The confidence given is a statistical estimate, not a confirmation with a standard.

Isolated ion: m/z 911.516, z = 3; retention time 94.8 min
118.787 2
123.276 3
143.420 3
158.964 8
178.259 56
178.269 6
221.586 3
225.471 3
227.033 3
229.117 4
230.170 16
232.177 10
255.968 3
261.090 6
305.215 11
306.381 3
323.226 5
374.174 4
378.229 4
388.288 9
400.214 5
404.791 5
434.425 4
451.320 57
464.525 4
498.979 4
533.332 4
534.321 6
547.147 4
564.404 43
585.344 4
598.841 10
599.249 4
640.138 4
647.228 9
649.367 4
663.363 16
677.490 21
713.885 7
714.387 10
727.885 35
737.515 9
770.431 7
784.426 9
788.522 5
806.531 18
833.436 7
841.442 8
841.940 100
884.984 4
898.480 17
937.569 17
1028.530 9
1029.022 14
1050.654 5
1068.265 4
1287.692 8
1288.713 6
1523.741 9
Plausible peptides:
  (tmtpro)-K(tmtpro)GSGEEEEIDIMELLK(tmtpro) - 0.99
Chemical formula: C101[13C]21H205N21[15N]6O39S; Monoisotopic mass: 2731.5135 Da; Explained intensity: 59%; Cleavages seen: 12 of 15; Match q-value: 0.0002; Protein: Titin (Ttn, A2ASS6); Residues: 9457-9472; Protein's organism: Mus musculus; Order taken from the database: G2-E5
Annotated peaks: 229.117 = int. ID | 261.090 = int. ME | 305.215 = whole tag | 374.174 = int. IME | 451.320 = y1 | 534.321 = b5²⁺ | 564.404 = y2 | 598.841 = b6²⁺ | 663.363 = b7²⁺ | 677.490 = y3 | 727.885 = b8²⁺ | 737.515 = b1 | 784.426 = b9²⁺ | 788.522 = y4-H2O | 806.531 = y4 | 841.940 = b10²⁺ | 898.480 = b11²⁺ | 937.569 = y5 | 1028.530 = b13²⁺ | 1050.654 = y6

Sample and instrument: Source organism: Mus musculus. Recorded for this sample: material: heart. Digestion: trypsin. How were the spectra acquired? On Orbitrap Fusion Lumos, using HCD.